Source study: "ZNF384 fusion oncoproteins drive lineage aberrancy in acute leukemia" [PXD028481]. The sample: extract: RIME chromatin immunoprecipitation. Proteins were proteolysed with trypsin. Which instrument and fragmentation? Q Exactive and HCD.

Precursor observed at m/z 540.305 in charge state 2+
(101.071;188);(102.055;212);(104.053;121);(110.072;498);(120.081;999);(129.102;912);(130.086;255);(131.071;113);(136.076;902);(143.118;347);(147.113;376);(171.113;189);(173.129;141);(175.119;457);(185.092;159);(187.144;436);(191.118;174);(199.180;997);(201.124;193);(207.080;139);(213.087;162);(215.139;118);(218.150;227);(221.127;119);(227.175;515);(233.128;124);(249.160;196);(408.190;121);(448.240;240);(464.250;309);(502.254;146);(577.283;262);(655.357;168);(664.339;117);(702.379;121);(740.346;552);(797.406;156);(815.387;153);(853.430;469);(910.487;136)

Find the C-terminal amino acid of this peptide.
Residue: lysine (K).

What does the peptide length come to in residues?
9 residues in total.

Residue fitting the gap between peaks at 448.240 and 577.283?
A residue mass of 129.043, that of glutamate (E), matches the observed gap of 129.043.

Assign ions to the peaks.
y1 +K = 147.11 | y2 +A = 218.15 | y4 +TE = 448.24 | y5 +E = 577.28 | y6 +Y = 740.35 | y7 +I = 853.43 | b2 +LL = 227.18 | y1-18 = 129.10 | y1-17 = 130.09 | y2-17 = 201.12 | a2 = 199.18 | imm E = 102.06 | imm Y = 136.08

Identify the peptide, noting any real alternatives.
LLIYETEAK - almost certain

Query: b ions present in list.
b2.

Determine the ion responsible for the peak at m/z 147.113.
The ion y1 accounts for m/z 147.113: the last residue (K), charge 1+.

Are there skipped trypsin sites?
None.